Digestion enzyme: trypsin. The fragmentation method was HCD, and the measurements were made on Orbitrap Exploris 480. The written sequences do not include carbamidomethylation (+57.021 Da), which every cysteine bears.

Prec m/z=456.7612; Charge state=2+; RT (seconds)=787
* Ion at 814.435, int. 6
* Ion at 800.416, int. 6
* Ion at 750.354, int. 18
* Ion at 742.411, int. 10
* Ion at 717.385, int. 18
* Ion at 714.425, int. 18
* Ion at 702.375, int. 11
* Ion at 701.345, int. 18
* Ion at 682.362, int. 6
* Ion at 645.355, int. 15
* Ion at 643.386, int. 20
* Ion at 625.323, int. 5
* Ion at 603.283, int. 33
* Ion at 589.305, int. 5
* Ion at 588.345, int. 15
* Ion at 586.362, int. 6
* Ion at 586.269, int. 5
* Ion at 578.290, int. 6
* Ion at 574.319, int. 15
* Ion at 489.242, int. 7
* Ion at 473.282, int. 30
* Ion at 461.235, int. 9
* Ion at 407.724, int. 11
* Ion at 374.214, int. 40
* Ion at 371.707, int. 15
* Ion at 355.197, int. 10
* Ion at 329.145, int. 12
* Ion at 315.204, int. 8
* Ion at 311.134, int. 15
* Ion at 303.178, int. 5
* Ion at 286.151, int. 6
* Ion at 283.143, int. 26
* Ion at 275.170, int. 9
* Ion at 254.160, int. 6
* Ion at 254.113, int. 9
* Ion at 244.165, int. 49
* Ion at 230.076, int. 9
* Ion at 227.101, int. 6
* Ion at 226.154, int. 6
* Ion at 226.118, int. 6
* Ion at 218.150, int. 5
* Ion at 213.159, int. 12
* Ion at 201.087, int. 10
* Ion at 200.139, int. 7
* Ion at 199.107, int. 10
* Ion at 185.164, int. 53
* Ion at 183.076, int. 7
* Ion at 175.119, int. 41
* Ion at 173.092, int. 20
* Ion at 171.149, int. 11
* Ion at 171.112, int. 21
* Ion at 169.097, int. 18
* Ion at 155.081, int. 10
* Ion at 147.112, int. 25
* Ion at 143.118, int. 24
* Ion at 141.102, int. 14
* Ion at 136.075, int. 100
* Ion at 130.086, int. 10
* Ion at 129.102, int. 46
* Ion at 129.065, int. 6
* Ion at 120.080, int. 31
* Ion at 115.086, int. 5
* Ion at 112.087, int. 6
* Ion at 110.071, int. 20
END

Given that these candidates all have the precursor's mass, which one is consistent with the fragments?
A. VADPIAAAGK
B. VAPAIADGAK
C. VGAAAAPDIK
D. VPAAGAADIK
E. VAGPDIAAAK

Answer: B, VAPAIADGAK.

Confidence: 0.99
Fragment annotation: y1-H2O = 129.102, y1-NH3 = 130.086, a2 = 143.118, y1 = 147.112, b2 = 171.112, y2-H2O = 200.139, y2 = 218.150, y3 = 275.170, y8^2+ = 371.707, y5 = 461.235, y6 = 574.319, y7 = 645.355, y8 = 742.411